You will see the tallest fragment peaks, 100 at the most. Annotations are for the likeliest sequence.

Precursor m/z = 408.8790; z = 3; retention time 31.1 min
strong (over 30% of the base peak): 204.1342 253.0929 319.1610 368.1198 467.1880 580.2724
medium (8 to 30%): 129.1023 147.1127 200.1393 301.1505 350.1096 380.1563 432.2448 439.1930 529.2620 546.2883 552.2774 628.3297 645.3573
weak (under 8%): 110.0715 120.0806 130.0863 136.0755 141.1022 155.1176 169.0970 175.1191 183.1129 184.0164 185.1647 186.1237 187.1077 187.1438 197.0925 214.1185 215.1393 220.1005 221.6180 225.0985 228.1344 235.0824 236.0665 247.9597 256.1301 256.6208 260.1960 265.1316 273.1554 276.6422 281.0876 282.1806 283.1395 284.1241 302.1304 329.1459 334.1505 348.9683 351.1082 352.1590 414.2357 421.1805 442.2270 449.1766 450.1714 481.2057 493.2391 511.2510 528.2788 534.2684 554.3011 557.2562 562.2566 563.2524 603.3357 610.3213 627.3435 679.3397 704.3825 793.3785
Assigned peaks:
mz,ion
147.1127,y1 +K
204.1342,y2 +G
319.1610,y3 +N(deam)
432.2448,y4 +I
546.2883,y5 +N
645.3573,y6 +V
253.0929,b2 +DH
368.1198,b3 +D
467.1880,b4 +V
580.2724,b5 +I
679.3397,b6 +V
793.3785,b7 +N
511.2510,b9(2+) +IN(deam)
129.1023,y1-18
130.0863,y1-17
186.1237,y2-18
187.1077,y2-17
301.1505,y3-18
414.2357,y4-18
529.2620,y5-17
265.1316,y5-17(2+)
628.3297,y6-17
235.0824,b2-18
350.1096,b3-18
449.1766,b4-18
562.2566,b5-18
225.0985,a2
439.1930,a4
552.2774,a5
200.1393,int NI-28
214.1185,int VN
228.1344,int NI
352.1590,int HDV
442.2270,int VNIN(deam)
110.0715,imm H
Best candidate: DHDVIVNIN(deam)GK - 99%
Modified residues: deamidation on N9
Elemental formula: C52H85N15O19
Calculated mass: 1223.6146 Da
Explained intensity: 86%
Cleavages seen: 9 of 10
Protein match: Serine protease HTRA4 (HTRA4, P83105)
Position in protein: 428-438
Organism: Homo sapiens
Measured neutral mass: 1223.615 Da

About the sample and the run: The sample was obtained from Homo sapiens. Protein digestion was performed with trypsin. Fragmentation used: HCD.